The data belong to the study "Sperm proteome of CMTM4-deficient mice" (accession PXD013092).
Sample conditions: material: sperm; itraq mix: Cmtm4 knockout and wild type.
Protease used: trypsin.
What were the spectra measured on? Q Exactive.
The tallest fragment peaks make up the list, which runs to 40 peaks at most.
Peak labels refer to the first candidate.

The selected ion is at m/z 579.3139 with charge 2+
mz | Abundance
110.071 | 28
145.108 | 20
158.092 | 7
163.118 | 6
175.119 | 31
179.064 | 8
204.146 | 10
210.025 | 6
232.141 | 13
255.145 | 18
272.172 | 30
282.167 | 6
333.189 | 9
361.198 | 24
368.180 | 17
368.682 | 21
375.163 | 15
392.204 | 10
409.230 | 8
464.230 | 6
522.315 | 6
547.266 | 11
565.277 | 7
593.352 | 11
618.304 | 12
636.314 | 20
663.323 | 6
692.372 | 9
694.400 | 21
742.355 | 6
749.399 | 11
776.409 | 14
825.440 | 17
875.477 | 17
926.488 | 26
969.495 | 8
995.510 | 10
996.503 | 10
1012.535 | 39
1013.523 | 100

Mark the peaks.
175.119,y(1)
272.172,y(2)
110.071,immonium H
926.488,y(8)
694.400,y(6)
145.108,tag ion
636.314,b(5)
255.145,y(2)-17
825.440,y(7)
232.141,b(1)
618.304,b(5)-18
593.352,y(5)
547.266,b(4)-18
749.399,b(6)
392.204,y(3)-17
204.146,a(1)
333.189,b(2)
409.230,y(3)
158.092,y(1)-17
565.277,b(4)
522.315,y(4)
464.230,b(3)

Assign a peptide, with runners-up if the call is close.
1) [+144.1021]-STMTALHPR [almost certain, 99%]

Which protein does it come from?
Epididymis-specific alpha-mannosidase (Man2b2, O54782), residues 839 to 847.

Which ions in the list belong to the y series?
y1, y2, y3, y4, y5, y6, y7 and y8.